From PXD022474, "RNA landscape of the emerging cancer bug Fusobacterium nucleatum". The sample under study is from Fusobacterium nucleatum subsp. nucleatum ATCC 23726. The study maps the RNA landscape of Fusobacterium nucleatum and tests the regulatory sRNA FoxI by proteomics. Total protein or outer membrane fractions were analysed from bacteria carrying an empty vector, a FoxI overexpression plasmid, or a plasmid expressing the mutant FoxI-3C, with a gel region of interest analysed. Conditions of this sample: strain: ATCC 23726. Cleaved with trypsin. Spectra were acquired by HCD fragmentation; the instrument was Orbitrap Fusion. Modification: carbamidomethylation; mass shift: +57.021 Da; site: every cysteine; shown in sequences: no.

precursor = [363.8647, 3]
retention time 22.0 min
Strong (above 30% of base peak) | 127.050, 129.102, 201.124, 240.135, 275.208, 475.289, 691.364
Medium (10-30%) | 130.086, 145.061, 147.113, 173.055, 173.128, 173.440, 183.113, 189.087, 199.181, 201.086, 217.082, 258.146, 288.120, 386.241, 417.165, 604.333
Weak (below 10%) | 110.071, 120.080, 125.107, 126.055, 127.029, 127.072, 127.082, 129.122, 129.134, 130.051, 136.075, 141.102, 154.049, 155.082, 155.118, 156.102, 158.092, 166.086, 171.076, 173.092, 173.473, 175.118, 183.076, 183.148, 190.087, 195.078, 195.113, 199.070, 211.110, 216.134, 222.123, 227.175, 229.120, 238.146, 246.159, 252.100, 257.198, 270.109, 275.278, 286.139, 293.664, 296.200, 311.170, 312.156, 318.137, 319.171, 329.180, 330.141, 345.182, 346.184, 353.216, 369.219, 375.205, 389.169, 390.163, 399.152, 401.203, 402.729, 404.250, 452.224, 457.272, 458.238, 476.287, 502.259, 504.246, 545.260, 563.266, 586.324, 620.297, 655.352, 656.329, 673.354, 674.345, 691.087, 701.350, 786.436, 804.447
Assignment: GDILSEAEKK
Certainty: 0.99
Monoisotopic mass: 1088.5714 Da; Matched intensity: 49%; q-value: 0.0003; Taxon: Fusobacterium nucleatum; Neutral mass: 1088.572 Da; Residues whose order the peaks leave open: G1-D2
Ions assigned: 129.10 -> y1-H2O, 130.09 -> y1-NH3, 145.06 -> a2, 147.11 -> y1, 173.06 -> b2, 238.15 -> y4^2, 257.20 -> y2-H2O, 258.15 -> a3, 270.11 -> internal-SEA-H2O, 275.21 -> y2, 286.14 -> b3, 288.12 -> internal-SEA, 293.66 -> y5-H2O^2, 311.17 -> internal-AEK-H2O, 329.18 -> internal-AEK, 346.18 -> y6^2, 386.24 -> y3-H2O, 401.20 -> internal-LSEA, 402.73 -> y7^2, 404.25 -> y3, 417.17 -> internal-SEAE, 457.27 -> y4-H2O, 475.29 -> y4, 586.32 -> y5-H2O, 604.33 -> y5, 673.35 -> y6-H2O, 691.36 -> y6, 786.44 -> y7-H2O, 804.45 -> y7